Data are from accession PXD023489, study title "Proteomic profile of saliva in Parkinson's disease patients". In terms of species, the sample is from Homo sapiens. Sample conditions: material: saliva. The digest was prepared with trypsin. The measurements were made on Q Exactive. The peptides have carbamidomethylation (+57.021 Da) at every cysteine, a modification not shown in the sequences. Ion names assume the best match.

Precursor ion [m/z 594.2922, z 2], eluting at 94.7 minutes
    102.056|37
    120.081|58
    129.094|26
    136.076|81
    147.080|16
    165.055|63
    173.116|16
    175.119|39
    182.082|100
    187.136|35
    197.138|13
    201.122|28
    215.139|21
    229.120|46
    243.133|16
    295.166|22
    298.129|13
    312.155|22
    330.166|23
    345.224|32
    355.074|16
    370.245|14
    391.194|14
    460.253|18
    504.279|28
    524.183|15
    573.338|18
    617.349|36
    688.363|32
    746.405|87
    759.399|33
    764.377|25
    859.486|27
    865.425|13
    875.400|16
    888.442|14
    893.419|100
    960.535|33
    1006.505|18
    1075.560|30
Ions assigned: 182.082 y1 +Y, 295.166 y2 +I, 370.245 b3 +KQL, 764.377 b6 +CSF, 893.419 b7 +E, 1006.505 b8 +I, 865.425 a7, 524.183 CSFE internal, 102.056 E immonium, 120.081 F immonium, 136.076 Y immonium
Peptide candidates:
- KQLCSFEIY 0.98
Modified residues: only the fixed ones | Chemical formula: C54H82N12O16S | Bond coverage: 4 of 8 | Termini: one end was not made by the enzyme | Residues whose order the peaks leave open: K1-L3, C4-F6